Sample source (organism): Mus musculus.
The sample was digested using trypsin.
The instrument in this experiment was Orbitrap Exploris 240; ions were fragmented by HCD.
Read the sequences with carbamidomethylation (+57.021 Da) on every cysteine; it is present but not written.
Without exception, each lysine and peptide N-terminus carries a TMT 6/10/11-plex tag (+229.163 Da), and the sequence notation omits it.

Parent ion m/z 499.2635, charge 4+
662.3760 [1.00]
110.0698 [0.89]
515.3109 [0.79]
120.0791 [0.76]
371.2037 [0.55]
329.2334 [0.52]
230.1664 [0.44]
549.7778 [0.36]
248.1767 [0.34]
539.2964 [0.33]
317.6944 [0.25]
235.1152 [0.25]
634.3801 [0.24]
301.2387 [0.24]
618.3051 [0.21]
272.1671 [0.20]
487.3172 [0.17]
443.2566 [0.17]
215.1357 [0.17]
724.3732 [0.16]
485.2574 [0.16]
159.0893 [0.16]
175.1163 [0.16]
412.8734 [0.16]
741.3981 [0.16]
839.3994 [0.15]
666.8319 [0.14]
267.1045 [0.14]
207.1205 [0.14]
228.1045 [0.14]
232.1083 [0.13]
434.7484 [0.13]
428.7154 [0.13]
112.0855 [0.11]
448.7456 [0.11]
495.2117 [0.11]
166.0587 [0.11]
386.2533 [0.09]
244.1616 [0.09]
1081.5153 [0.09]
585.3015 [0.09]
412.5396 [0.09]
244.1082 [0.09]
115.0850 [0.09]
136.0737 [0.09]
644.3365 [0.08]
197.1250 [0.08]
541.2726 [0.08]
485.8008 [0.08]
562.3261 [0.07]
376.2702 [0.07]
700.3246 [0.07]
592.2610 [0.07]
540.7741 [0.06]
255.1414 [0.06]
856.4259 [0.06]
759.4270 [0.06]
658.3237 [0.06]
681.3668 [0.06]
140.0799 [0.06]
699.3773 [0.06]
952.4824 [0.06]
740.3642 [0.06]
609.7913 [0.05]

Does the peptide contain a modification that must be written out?
No.

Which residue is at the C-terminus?
That is arginine (R).

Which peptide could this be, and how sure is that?
- VWFPHELDGQGARPR 99%

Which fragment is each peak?
662.3760  b3
110.0698  immonium H
515.3109  b2
120.0791  immonium F
371.2037  y7^2+
329.2334  b1
230.1664  intact tag
549.7778  y10^2+
539.2964  y5-NH3
235.1152  internal PH
634.3801  a3
301.2387  a1
618.3051  y11^2+
272.1671  y2
487.3172  a2
724.3732  y7-NH3
485.2574  y9^2+
159.0893  immonium W
175.1163  y1
741.3981  y7
839.3994  y8-NH3
666.8319  y12^2+
267.1045  internal HE
207.1205  internal PH-CO
428.7154  y8^2+
112.0855  immonium R-NH3
448.7456  b5^2+
495.2117  internal HELD
1081.5153  y10-NH3
412.5396  y11^3+
541.2726  y10-H2O^2+ M+1
592.2610  internal PHELD
540.7741  y10-H2O^2+
255.1414  y2-NH3
856.4259  y8
759.4270  b4
658.3237  y12-NH3^2+
952.4824  y9-NH3
740.3642  y13^2+
609.7913  y11-NH3^2+